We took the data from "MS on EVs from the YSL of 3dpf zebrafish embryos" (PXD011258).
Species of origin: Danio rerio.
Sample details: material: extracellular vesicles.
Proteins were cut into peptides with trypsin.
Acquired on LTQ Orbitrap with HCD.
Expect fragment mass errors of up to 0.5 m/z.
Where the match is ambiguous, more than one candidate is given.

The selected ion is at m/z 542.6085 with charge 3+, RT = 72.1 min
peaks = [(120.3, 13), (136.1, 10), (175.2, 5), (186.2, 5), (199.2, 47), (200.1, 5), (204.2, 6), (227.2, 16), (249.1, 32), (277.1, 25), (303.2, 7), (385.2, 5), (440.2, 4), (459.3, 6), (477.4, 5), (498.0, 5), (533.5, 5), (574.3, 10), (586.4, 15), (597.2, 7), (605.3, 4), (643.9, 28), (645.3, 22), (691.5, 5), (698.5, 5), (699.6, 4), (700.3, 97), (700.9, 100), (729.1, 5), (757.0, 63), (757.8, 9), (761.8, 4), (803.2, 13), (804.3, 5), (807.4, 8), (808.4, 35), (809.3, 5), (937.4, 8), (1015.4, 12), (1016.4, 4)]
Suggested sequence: LLIDRPDGTYC[+57.0215]FR [0.99]
Bond coverage: 7 of 12; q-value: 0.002; Protein: 60S ribosome subunit biogenesis protein NIP7 homolog (nip7, Q503P2); Position in protein: 26-38; Observed mass: 1624.804 Da; Residues whose order the peaks leave open: I3-D4, P6-D7, G8-T9, Y10-F12
Fragment assignments:
175.2: y1 +R
645.3: y4 +YC[+57.0215]F
803.2: y6 +GT
1015.4: y8 +PD
586.4: y9(2+) +R
700.3: y11(2+) +ID
757.0: y12(2+) +L
227.2: b2 +LL
199.2: a2
643.9: y10(2+) or b11-H2O(2+)
136.1: imm(Y)
804.3: y6+i
1016.4: y8+i